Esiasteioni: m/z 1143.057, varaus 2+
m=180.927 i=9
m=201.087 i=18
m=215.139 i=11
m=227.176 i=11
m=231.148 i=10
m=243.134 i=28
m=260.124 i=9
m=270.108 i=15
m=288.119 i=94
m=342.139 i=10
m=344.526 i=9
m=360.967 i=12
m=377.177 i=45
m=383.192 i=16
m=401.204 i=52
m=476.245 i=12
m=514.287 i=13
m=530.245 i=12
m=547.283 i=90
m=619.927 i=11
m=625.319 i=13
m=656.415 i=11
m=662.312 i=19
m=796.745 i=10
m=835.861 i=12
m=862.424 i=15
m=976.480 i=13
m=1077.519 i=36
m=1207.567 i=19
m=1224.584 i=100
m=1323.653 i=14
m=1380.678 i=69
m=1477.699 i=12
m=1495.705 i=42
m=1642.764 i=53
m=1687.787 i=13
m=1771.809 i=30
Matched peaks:
377.177 → y3 +SDR
476.245 → y4 +V
547.283 → y5 +A
662.312 → y6 +D
862.424 → y8 +SI
976.480 → y9 +N
1077.519 → y10 +T
1224.584 → y11 +F
1323.653 → y12 +V
1380.678 → y13 +G
1495.705 → y14 +D
1642.764 → y15 +F
1771.809 → y16 +E
288.119 → b3 +SAE
401.204 → b4 +L
514.287 → b5 +L
1207.567 → y11-NH3
1477.699 → y14-H2O
270.108 → b3-H2O
383.192 → b4-H2O
625.319 → b6-H2O
260.124 → a3
201.087 → internal AE
215.139 → internal EL-CO
227.176 → internal LL
243.134 → internal EL
Candidate sequences:
#1 SAELLEFDGVFTNSIDAVSDR, 0.90
Elemental formula: C99H153N25O37
Calculated mass: 2284.0859 Da
Share of listed intensity explained: 88%
Bond coverage: 15 of 20
Neutral mass: 2284.099 Da

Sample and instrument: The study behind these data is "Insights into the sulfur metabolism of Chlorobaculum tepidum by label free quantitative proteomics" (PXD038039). The origin of the sample is Chlorobaculum tepidum TLS. Experimental condition: material: whole cell lysate; time: 20 hours post incubation. Digestion enzyme: trypsin. Fragmentation = HCD.